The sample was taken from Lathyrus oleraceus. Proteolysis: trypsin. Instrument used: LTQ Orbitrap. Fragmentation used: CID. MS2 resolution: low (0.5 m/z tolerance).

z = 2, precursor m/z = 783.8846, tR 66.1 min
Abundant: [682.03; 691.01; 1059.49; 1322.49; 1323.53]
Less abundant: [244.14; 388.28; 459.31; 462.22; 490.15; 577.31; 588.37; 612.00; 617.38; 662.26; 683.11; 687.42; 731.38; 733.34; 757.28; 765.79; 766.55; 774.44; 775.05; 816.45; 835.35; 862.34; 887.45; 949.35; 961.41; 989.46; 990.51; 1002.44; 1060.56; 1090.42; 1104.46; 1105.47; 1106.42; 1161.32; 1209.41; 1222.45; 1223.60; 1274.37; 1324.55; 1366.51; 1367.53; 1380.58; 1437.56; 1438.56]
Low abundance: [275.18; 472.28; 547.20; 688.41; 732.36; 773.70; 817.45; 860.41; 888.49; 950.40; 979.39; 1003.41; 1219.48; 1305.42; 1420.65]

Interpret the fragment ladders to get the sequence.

The precursor at m/z 783.8846 with charge 2+ has a neutral mass of 1565.755 Da.

y series | from C-terminus | start H2O + H+ (19.018):
y2 275.18: +256.16 = maybe K/Q + K/Q
y3 388.28: +113.10 = L/I
y4 459.31: +71.03 = A
y5 588.37: +129.06 = E
y6 687.42: +99.05 = V
y7 816.45: +129.03 = E
y8 887.45: +71.00 = A
y9 1002.44: +114.99 = D
y10 1059.49: +57.05 = G
y11 1222.45: +162.96 = Y
y13 1380.58: +158.13 = tentatively A + S, or G + T, order unknown
The gap from the last y ion to the whole peptide (MH+) is 186.18, which corresponds to tentatively W, or A + D, or E + G, or S + V, order unknown

The b ladder begins at 1.007 (a proton) and is read from the N-terminus:
b ion 244.14: +243.13 = tentatively D + K/Q, or E + N, or G + W, or R + S, order unknown
b ion 979.39: +735.25 = a gap of unknown composition
b ion 1420.65: +441.26 = a gap of unknown composition
From: last b ion; to: whole peptide (MH+ - H2O); difference: 128.10 = K/Q

Across the two ladders, b 244.14 to the complement of y 1380.58: 56.95 = G
Across the two ladders, b 244.14 to the complement of y 1222.45: 101.18 = T
Across the two ladders, b 1420.65 to the complement of y 275.18: 128.06 = K/Q

These steps get as far as <gap 186.18>GTYGDAEVEAL(K/Q)(K/Q), leaving the gaps open. Read L as L or I.

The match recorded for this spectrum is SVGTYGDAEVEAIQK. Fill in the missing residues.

Gap 186.18 -> SV (186.100)
Its calculated mass is 1565.757 Da, and the precursor gives 1565.755.

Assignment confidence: firm, 99%
Assignments: 275.18: y2, 388.28: y3, 459.31: y4, 588.37: y5, 687.42: y6, 816.45: y7, 887.45: y8, 1002.44: y9, 1059.49: y10, 1222.45: y11, 612.00: y11++, 1380.58: y13, 691.01: y13++, 244.14: b3, 979.39: b10, 1420.65: b14, 682.03: y13-H2O++, 490.15: b5-H2O, 547.20: b6-H2O, 662.26: b7-H2O, 733.34: b8-H2O, 862.34: b9-H2O, 961.41: b10-H2O, 1090.42: b11-H2O, 775.05: p-H2O++, 688.41: y6 isotope, 817.45: y7 isotope, 888.49: y8 isotope, 1003.41: y9 isotope, 1060.56: y10 isotope, 1223.60: y11 isotope